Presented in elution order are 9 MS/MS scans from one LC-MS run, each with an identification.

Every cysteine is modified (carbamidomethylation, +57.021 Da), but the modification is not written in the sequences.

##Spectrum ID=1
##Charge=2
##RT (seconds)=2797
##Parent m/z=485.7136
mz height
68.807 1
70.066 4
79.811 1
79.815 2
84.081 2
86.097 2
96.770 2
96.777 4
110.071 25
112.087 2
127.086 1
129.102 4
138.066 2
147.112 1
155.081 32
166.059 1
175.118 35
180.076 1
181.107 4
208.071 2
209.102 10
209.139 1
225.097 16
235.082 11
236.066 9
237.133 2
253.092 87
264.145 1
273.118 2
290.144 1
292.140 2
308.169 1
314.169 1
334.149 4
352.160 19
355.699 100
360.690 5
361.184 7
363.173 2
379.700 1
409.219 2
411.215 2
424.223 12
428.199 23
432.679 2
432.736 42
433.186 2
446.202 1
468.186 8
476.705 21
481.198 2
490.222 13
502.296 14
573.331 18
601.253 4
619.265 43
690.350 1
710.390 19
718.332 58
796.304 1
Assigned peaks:
175.12	y1
290.14	y2
361.18	y3
490.22	y4
619.27	y5
718.33	y6
428.20	y7++
253.09	b2
352.16	b3
481.20	b4
796.30	b7
273.12	y2-NH3
601.25	y5-H2O
235.08	b2-H2O
334.15	b3-H2O
225.10	a2
476.71	parent-H2O++
209.14	HV-CO internal
237.13	HV internal
110.07	imm(H)
112.09	imm(R-NH3)
Ranking: {"DHVEEADR": "high, 99%"}
Precursor mass error: -2.6 ppm
Intensity explained: 54%
Bond coverage: 7 of 7
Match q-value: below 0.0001
Order not shown by the fragments: none

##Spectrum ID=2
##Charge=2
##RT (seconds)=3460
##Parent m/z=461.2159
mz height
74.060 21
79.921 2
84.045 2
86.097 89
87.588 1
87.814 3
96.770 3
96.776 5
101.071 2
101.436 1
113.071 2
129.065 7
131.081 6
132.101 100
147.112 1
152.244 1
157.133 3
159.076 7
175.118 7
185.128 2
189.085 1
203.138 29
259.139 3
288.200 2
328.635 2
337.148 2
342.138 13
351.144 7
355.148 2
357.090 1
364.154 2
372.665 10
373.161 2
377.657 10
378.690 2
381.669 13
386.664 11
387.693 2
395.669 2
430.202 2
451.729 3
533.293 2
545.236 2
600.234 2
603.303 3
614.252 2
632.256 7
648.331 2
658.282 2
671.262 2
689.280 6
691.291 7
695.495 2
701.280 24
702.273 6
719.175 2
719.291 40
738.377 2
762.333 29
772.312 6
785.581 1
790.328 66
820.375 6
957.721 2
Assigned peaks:
132.10	y1
203.14	y2
648.33	y6
820.38	y8
159.08	b2
430.20	b4
545.24	b5
632.26	b6
719.29	b7
790.33	b8
395.67	b8++
185.13	y2-H2O
614.25	b6-H2O
701.28	b7-H2O
702.27	b7-NH3
351.14	b7-H2O++
772.31	b8-H2O
386.66	b8-H2O++
74.06	a1
131.08	a2
762.33	a8
86.10	imm(L/I)
Ranking: {"TGDRDSSAL": "high, 99%"}
Precursor mass error: -2.9 ppm
Intensity explained: 76%
Bond coverage: 8 of 8
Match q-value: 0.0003
Order not shown by the fragments: none

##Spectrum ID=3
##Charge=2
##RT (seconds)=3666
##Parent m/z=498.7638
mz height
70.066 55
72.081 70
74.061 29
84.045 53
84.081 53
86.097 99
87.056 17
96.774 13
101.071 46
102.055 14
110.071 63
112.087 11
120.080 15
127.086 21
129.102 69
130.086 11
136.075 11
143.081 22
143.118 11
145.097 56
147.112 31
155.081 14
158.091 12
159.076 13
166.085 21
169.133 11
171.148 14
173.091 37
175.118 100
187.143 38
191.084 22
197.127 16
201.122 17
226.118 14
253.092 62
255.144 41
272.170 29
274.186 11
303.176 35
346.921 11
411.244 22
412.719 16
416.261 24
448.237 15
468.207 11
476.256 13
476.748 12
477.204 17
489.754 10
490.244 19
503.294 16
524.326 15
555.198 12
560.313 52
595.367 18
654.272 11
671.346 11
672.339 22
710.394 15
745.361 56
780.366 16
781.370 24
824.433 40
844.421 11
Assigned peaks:
175.12	y1
274.19	y2
411.24	y3
524.33	y4
595.37	y5
710.39	y6
824.43	y7
412.72	y7++
448.24	y8++
173.09	b2
158.09	y1-NH3
155.08	b2-H2O
74.06	a1
145.10	a2
489.75	parent-H2O++
490.24	parent-NH3++
72.08	imm(V)
86.10	imm(L/I)
87.06	imm(N)
110.07	imm(H)
112.09	imm(R-NH3)
Ranking: {"TANDAIHVR": "high, 99%"}
Precursor mass error: -1.8 ppm
Intensity explained: 39%
Bond coverage: 8 of 8
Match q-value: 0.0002
Order not shown by the fragments: none

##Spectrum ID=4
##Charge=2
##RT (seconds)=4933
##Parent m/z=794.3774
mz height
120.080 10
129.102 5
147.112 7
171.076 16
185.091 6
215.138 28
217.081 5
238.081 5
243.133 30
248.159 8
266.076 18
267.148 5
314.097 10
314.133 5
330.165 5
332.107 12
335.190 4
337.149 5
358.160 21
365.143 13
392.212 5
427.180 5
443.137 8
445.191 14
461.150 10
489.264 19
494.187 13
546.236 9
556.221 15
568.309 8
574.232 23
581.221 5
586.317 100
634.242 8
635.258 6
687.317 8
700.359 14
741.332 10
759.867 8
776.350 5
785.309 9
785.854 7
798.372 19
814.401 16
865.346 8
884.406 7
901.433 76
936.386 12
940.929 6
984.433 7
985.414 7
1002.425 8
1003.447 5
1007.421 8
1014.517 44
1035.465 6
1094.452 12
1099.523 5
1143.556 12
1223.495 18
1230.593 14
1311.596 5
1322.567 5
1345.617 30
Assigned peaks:
147.11	y1
248.16	y2
335.19	y3
392.21	y4
489.26	y5
586.32	y6
700.36	y7
814.40	y8
901.43	y9
1014.52	y10
1143.56	y11
1230.59	y12
1345.62	y13
243.13	b2
358.16	b3
445.19	b4
574.23	b5
687.32	b6
1002.43	b9
129.10	y1-H2O
568.31	y6-H2O
884.41	y9-NH3
427.18	b4-H2O
556.22	b5-H2O
985.41	b9-NH3
215.14	a2
330.17	a3
546.24	a5
785.85	parent-NH3++
217.08	SE internal
314.10	EDS-H2O internal
332.11	EDS internal
461.15	EDSE internal
Ranking: {"IEDSEISNNPPGSTK": "high, 99%"}
Precursor mass error: -1.4 ppm
Intensity explained: 68%
Bond coverage: 13 of 14
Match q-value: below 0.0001
Order not shown by the fragments: I1-E2

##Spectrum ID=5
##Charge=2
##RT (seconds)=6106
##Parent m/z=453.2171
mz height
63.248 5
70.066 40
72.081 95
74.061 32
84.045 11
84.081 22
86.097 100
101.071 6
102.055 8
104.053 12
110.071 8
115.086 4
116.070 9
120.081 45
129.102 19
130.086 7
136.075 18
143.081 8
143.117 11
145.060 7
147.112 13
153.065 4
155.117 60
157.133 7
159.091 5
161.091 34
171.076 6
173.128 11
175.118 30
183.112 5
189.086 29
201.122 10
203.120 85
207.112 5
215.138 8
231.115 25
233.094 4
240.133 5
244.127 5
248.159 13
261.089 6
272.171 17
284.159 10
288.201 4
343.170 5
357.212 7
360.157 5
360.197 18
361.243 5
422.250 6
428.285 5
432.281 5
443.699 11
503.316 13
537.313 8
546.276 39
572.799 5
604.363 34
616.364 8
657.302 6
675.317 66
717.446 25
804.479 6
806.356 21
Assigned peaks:
175.12	y1
360.20	y3
546.28	y4
675.32	y5
806.36	y6
231.12	b2
360.16	b3
343.17	y3-NH3
657.30	y5-H2O
203.12	a2
72.08	imm(V)
84.05	imm(E-H2O)
101.07	imm(Q)
102.06	imm(E)
104.05	imm(M)
159.09	imm(W)
Ranking: {"VMEWGQR": "high, 99%"}
Precursor mass error: -3.2 ppm
Intensity explained: 37%
Bond coverage: 5 of 6
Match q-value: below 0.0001
Order not shown by the fragments: G5-Q6

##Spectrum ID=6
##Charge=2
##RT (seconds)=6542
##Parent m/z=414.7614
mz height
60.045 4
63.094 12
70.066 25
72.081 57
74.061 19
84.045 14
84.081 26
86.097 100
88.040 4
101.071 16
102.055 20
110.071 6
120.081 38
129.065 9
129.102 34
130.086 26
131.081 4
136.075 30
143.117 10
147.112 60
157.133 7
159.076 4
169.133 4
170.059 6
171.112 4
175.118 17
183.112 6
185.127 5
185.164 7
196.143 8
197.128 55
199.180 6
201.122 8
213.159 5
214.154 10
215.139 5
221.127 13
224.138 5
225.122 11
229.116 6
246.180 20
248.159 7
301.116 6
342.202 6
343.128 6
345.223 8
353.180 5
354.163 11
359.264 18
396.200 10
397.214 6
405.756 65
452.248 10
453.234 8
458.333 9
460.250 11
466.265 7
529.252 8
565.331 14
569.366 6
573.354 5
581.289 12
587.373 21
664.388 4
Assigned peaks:
147.11	y1
246.18	y2
359.26	y3
458.33	y4
587.37	y5
129.10	y1-H2O
130.09	y1-NH3
569.37	y5-H2O
224.14	b2-H2O
225.12	b2-NH3
353.18	b3-H2O
354.16	b3-NH3
452.25	b4-H2O
453.23	b4-NH3
565.33	b5-H2O
101.07	a1
214.15	a2
405.76	parent-H2O++
185.16	VL-CO internal
201.12	EV-CO internal
213.16	VL internal
229.12	EV internal
342.20	IEV internal
72.08	imm(V)
84.05	imm(E-H2O)
84.08	imm(K-NH3)
86.10	imm(L/I)
102.06	imm(E)
Ranking: {"QIEVLVK": "high, 99%"}
Precursor mass error: -4.1 ppm
Intensity explained: 60%
Bond coverage: 5 of 6
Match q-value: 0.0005
Order not shown by the fragments: Q1-I2

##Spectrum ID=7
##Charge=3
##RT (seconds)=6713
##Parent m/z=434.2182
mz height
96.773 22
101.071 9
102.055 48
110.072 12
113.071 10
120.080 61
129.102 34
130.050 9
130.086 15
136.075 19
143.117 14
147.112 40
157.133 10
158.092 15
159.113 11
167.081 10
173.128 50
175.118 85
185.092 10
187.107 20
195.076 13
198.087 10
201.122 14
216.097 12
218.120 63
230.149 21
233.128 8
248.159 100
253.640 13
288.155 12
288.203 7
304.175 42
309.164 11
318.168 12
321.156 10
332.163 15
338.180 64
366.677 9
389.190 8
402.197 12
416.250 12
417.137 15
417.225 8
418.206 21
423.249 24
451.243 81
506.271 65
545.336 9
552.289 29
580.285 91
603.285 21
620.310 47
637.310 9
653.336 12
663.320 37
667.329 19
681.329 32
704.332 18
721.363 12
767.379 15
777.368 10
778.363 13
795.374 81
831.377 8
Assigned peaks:
175.12	y1
338.18	y2
218.12	y3++
506.27	y4
253.64	y4++
620.31	y5
721.36	y6
304.18	b2
451.24	b3
580.29	b4
681.33	b5
795.37	b6
158.09	y1-NH3
321.16	y2-NH3
417.23	y3-H2O
418.21	y3-NH3
603.29	y5-NH3
704.33	y6-NH3
663.32	b5-H2O
332.16	b5-H2O++
777.37	b6-H2O
423.25	a3
552.29	a4
653.34	a5
767.38	a6
198.09	TN-H2O internal
216.10	TN internal
102.06	imm(E)
120.08	imm(F)
136.08	imm(Y)
Ranking: {"RFFETNAPYR": "high, 99%"}
Precursor mass error: -2.5 ppm
Intensity explained: 64%
Bond coverage: 8 of 9
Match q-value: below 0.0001
Order not shown by the fragments: R1-F2

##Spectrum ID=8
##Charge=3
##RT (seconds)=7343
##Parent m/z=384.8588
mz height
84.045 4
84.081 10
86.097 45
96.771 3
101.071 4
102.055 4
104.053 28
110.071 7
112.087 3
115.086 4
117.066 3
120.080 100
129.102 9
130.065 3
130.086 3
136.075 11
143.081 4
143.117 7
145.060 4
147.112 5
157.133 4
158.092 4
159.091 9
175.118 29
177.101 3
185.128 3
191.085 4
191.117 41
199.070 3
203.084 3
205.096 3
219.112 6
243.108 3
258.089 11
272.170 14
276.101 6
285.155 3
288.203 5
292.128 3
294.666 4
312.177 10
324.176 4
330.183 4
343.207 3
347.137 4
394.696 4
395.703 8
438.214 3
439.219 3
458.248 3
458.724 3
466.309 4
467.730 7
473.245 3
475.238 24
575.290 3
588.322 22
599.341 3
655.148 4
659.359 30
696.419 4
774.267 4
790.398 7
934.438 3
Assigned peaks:
175.12	y1
312.18	y2
475.24	y3
588.32	y4
294.67	y4++
659.36	y5
330.18	y5++
790.40	y6
395.70	y6++
439.22	y7++
467.73	y8++
219.11	b2
158.09	y1-NH3
458.72	y8-H2O++
191.12	a2
117.07	GS-CO internal
145.06	GS internal
157.13	AL-CO internal
177.10	FG-CO internal
185.13	AL internal
203.08	MA internal
205.10	FG internal
258.09	GSM-H2O internal
276.10	GSM internal
292.13	FGS internal
347.14	GSMA internal
86.10	imm(L/I)
104.05	imm(M)
110.07	imm(H)
112.09	imm(R-NH3)
120.08	imm(F)
136.08	imm(Y)
Ranking: {"AFGSMALYHR": "high, 99%"}
Precursor mass error: -0.0 ppm
Intensity explained: 75%
Bond coverage: 8 of 9
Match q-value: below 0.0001
Order not shown by the fragments: A1-F2

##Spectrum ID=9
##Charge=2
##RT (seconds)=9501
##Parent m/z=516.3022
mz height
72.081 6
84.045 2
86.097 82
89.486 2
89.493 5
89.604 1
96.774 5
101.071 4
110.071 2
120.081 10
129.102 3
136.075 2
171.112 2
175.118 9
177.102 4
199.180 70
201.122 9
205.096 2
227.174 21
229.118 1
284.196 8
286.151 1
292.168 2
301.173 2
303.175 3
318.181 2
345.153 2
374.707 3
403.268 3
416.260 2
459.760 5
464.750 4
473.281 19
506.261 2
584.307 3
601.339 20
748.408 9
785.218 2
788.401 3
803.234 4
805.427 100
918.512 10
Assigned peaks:
175.12	y1
303.18	y2
416.26	y3
473.28	y4
601.34	y5
301.17	y5++
748.41	y6
374.71	y6++
805.43	y7
918.51	y8
459.76	y8++
227.17	b2
284.20	b3
286.15	y2-NH3
584.31	y5-NH3
788.40	y7-NH3
199.18	a2
171.11	LG internal
177.10	GF-CO internal
205.10	GF internal
318.18	LGF internal
84.05	imm(Q-NH3)
86.10	imm(L/I)
101.07	imm(Q)
120.08	imm(F)
Ranking: {"LLGFQGLQR": "high, 99%"}
Precursor mass error: -2.4 ppm
Intensity explained: 88%
Bond coverage: 8 of 8
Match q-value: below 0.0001
Order not shown by the fragments: none

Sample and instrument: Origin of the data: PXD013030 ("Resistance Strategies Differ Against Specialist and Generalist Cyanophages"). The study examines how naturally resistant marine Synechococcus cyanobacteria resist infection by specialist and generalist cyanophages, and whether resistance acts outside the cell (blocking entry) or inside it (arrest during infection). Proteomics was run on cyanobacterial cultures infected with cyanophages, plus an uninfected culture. The sample: organism: Synechococcus; treatment: cyanophage infection. Proteolysis: trypsin. Tandem mass spectra were obtained on Q Exactive by means of HCD fragmentation.